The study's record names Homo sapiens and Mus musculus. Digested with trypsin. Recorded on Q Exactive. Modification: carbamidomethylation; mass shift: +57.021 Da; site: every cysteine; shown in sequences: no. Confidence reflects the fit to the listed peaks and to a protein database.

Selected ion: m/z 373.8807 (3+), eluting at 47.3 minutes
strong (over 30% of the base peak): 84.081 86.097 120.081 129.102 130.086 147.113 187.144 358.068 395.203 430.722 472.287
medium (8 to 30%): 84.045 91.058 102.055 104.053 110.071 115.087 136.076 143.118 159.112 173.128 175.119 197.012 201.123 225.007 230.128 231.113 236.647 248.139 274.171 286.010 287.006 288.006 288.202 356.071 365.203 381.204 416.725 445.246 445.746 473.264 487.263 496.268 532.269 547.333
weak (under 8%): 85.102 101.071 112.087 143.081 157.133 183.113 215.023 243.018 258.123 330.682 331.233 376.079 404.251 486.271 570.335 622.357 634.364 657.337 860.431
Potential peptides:
- RREAFEAIK (confidence 95%)
Elemental formula: C49H82N16O14; Error: +0.6 ppm; Backbone bonds with an ion: 4 of 8; Protein: Large ribosomal subunit protein mL63 (MRPL57, Q9BQC6); Position in protein: 67-75; Organism: Homo sapiens; Observed mass: 1118.620 Da
Peaks accounted for:
y1: 147.113
y3: 331.233
b5(2+): 330.682
b6(2+): 395.203
b7: 860.431
b7(2+): 430.722
b8(2+): 487.263
y1-H2O: 129.102
y1-NH3: 130.086
y8-H2O(2+): 473.264
imm(E-H2O): 84.045
imm(K-NH3): 84.081
imm(L/I): 86.097
imm(E): 102.055
imm(R-NH3): 112.087
imm(F): 120.081